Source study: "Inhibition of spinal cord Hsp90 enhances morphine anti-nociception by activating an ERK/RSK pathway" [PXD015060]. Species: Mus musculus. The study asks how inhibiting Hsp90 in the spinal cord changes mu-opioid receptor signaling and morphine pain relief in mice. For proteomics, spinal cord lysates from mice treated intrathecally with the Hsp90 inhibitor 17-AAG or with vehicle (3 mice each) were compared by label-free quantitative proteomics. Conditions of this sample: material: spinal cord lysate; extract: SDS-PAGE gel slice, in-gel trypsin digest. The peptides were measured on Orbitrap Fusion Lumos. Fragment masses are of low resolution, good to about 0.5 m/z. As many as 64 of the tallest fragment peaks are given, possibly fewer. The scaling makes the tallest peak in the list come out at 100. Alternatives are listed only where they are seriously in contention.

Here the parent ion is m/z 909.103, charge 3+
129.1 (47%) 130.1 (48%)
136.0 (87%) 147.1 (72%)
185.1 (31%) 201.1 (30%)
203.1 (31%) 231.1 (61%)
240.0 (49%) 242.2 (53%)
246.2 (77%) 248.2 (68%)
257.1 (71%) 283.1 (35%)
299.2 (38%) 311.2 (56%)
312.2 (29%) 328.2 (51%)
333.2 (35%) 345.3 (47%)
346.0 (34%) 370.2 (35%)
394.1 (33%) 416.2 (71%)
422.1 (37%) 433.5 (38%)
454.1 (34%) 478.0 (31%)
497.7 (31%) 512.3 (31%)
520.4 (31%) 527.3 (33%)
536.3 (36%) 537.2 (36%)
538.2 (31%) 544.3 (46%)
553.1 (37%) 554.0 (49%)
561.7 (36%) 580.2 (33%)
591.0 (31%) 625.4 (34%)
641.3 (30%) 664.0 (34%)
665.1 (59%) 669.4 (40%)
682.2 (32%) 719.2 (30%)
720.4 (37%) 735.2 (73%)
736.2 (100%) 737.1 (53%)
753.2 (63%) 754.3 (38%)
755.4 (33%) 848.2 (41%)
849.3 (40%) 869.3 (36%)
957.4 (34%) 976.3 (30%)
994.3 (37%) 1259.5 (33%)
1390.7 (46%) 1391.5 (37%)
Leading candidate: unassigned